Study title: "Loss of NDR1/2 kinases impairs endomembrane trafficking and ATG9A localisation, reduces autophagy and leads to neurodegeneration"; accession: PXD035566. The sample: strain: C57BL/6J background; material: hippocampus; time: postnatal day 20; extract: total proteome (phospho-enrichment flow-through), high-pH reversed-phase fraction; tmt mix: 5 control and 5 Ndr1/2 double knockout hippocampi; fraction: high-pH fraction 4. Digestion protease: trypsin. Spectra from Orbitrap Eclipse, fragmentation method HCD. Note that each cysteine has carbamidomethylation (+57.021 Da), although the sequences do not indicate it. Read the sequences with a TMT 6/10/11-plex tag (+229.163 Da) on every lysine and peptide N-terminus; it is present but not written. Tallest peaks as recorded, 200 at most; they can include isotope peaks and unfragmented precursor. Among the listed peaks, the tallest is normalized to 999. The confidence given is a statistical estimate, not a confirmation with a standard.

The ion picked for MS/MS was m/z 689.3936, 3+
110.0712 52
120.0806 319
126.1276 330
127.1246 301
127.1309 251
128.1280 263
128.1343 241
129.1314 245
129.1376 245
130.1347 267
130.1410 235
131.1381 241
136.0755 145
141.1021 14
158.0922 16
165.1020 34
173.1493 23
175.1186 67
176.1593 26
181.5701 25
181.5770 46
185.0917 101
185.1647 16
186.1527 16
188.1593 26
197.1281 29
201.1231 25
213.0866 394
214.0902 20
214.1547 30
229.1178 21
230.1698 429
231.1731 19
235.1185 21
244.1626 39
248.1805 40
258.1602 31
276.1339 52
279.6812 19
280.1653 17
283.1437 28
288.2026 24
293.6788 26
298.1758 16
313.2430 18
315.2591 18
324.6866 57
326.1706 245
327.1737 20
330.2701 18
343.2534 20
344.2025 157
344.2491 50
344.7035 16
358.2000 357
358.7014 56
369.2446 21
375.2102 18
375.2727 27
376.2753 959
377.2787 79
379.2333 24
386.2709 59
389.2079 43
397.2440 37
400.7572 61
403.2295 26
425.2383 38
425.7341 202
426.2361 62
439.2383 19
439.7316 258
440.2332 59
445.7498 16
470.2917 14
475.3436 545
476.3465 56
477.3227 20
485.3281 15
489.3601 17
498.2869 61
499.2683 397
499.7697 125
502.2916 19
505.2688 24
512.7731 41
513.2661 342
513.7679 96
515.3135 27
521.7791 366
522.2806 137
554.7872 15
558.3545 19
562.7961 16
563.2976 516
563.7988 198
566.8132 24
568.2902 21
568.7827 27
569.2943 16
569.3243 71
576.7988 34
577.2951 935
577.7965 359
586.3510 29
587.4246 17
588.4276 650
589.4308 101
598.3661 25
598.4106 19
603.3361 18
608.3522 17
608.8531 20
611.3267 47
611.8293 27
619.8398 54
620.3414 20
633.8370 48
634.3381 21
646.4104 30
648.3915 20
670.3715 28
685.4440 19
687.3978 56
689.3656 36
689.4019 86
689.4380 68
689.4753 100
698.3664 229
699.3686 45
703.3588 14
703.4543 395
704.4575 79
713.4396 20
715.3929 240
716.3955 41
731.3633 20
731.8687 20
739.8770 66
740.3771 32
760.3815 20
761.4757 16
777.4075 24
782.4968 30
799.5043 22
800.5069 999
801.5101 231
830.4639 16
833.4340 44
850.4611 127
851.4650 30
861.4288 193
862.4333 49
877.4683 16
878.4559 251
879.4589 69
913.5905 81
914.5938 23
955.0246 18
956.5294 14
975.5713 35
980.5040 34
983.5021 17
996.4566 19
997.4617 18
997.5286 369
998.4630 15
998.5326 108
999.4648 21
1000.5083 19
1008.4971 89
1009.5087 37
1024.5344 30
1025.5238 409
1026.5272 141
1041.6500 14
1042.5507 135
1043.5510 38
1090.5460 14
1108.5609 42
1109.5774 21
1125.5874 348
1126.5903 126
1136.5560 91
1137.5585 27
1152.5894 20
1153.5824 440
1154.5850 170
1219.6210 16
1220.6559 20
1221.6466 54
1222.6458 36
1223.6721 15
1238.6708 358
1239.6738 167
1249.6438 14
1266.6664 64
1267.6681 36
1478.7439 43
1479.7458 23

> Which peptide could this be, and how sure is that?
1. REAEYFQLPDLVK | 99%

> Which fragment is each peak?
m/z 376.2753: y1 +K
m/z 475.3436: y2 +V
m/z 588.4276: y3 +L
m/z 703.4543: y4 +D
m/z 800.5069: y5 +P
m/z 400.7572: y5++
m/z 913.5905: y6 +L
m/z 1041.6500: y7 +Q
m/z 386.2709: b1 +R
m/z 515.3135: b2 +E
m/z 258.1602: b2++
m/z 586.3510: b3 +A
m/z 293.6788: b3++
m/z 715.3929: b4 +E
m/z 358.2000: b4++
m/z 878.4559: b5 +Y
m/z 439.7316: b5++
m/z 1025.5238: b6 +F
m/z 513.2661: b6++
m/z 1153.5824: b7 +Q
m/z 577.2951: b7++
m/z 1266.6664: b8 +L
m/z 633.8370: b8++
m/z 1478.7439: b10 +PD
m/z 739.8770: b10++
m/z 685.4440: y4-H2O
m/z 782.4968: y5-H2O
m/z 498.2869: b2-NH3
m/z 569.3243: b3-NH3
m/z 698.3664: b4-NH3
m/z 861.4288: b5-NH3
m/z 1008.4971: b6-NH3
m/z 1136.5560: b7-NH3
m/z 568.2902: b7-H2O++
m/z 568.7827: b7-NH3++
m/z 1249.6438: b8-NH3
m/z 731.3633: b10-NH3++
m/z 558.3545: a3
m/z 687.3978: a4
m/z 850.4611: a5
m/z 997.5286: a6
m/z 1125.5874: a7
m/z 1238.6708: a8
m/z 185.0917: internal PD-CO
m/z 201.1231: internal DL-CO
m/z 213.0866: internal PD
m/z 229.1178: internal DL
m/z 276.1339: internal FQ
m/z 326.1706: internal LPD
m/z 425.2383: internal PDLV
m/z 120.0806: immonium F
m/z 136.0755: immonium Y
m/z 230.1698: whole tag
m/z 126.1276: reporter ion
m/z 127.1246: reporter ion
m/z 127.1309: reporter ion
m/z 128.1280: reporter ion
m/z 128.1343: reporter ion
m/z 129.1314: reporter ion
m/z 129.1376: reporter ion
m/z 130.1347: reporter ion
m/z 130.1410: reporter ion
m/z 131.1381: reporter ion
m/z 214.0902: internal PD isotope
m/z 231.1731: whole tag isotope
m/z 327.1737: internal LPD isotope
m/z 358.7014: b4++ isotope
m/z 377.2787: y1 isotope
m/z 440.2332: b5++ isotope
m/z 476.3465: y2 isotope
m/z 513.7679: b6++ isotope
m/z 577.7965: b7++ isotope
m/z 589.4308: y3 isotope
m/z 634.3381: b8++ isotope
m/z 699.3686: b4-NH3 isotope
m/z 704.4575: y4 isotope
m/z 716.3955: b4 isotope
m/z 731.8687: b10-NH3++ isotope
m/z 740.3771: b10++ isotope
m/z 801.5101: y5 isotope
m/z 851.4650: a5 isotope
m/z 862.4333: b5-NH3 isotope
m/z 879.4589: b5 isotope
m/z 914.5938: y6 isotope
m/z 998.5326: a6 isotope
m/z 1009.5087: b6-NH3 isotope
m/z 1026.5272: b6 isotope
m/z 1126.5903: a7 isotope
m/z 1137.5585: b7-NH3 isotope
m/z 1154.5850: b7 isotope
m/z 1239.6738: a8 isotope
m/z 1267.6681: b8 isotope
m/z 1479.7458: b10 isotope

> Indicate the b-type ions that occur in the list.
b1, b2, b3, b4, b5, b6, b7, b8 and b10.